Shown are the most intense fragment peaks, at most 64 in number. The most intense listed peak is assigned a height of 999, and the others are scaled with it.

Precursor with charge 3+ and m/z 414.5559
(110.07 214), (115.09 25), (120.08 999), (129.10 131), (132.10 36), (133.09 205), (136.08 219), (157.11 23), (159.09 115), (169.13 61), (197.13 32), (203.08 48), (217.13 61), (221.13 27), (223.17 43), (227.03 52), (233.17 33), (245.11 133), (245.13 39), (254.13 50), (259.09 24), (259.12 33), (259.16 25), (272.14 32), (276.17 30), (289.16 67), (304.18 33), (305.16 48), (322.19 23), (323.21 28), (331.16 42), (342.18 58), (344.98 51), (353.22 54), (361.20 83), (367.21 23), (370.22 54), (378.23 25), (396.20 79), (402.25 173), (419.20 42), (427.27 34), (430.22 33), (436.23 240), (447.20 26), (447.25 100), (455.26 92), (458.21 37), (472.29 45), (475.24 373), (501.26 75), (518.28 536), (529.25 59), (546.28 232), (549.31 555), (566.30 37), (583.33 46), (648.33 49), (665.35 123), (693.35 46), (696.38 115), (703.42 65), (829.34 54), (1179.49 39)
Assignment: RFGNAFLNRF
Match probability: 0.99
PTMs: none
Explained intensity: 55%
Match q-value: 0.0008
Protein: EH domain-containing protein 4 (EHD4, Q9H223)
Position in protein: 130-139
Protein's organism: Homo sapiens
Precursor neutral mass: 1240.646 Da
Residues the ladder does not order: R1-F2, R9-F10
Matched peaks: 120.08 imm F, 304.18 b_2, 305.16 y_2-NH3, 322.19 y_2, 361.20 b_3, 419.20 y_3-NH3, 436.23 y_3, 447.25 a_4, 458.21 b_4-NH3, 475.24 b_4, 518.28 a_5, 529.25 b_5-NH3, 546.28 b_5, 549.31 y_4, 665.35 a_6, 693.35 b_6, 696.38 y_5

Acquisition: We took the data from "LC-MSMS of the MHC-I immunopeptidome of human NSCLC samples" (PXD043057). organism=Homo sapiens. Conditions of this sample: material: lung tumor tissue; clinical group: non-small cell lung carcinoma; extract: MHC class I immunoprecipitation (W6/32), eluted peptides. Enzyme: none (no digestion step). Acquired on orbitrap.